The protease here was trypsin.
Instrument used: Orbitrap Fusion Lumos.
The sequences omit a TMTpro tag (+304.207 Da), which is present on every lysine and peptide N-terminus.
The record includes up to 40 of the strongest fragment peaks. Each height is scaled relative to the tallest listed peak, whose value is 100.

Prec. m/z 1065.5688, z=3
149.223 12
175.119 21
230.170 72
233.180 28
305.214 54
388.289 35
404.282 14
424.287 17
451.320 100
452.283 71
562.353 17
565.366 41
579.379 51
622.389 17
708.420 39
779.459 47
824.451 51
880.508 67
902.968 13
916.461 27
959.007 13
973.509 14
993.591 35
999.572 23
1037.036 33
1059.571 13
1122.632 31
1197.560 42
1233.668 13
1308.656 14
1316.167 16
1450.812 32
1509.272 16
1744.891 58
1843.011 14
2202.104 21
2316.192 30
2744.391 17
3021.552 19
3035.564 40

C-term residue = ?
K, lysine.

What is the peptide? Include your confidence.
FLGSDEEDKDSLQELTAEQK (prob. 99%)

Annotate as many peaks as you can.
305.214 [intact tag], 424.287 [a1], 451.320 [y1], 452.283 [b1], 562.353 [y2-NH3], 565.366 [b2], 579.379 [y2], 622.389 [b3], 708.420 [y3], 779.459 [y4], 824.451 [b5], 880.508 [y5], 916.461 [b11 2+], 993.591 [y6], 999.572 [y12 2+], 1037.036 [b13 2+], 1059.571 [parent-H2O 3+], 1122.632 [y7], 1197.560 [b8], 1233.668 [y8-NH3], 1308.656 [b18 2+], 1450.812 [y10], 1744.891 [b10], 2202.104 [b14], 2744.391 [b19]

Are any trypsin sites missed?
Missed sites: 1, after K9.

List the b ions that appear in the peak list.
b1, b2, b3, b5, b8, b10, b11, b13, b14, b18 and b19.

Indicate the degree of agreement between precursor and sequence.
The theoretical m/z is 1065.5677, which gives an error of +1.1 ppm.

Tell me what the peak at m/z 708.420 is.
The ion y3 gives the peak at m/z 708.420; it corresponds to the last 3 residues (EQK), charge 1+.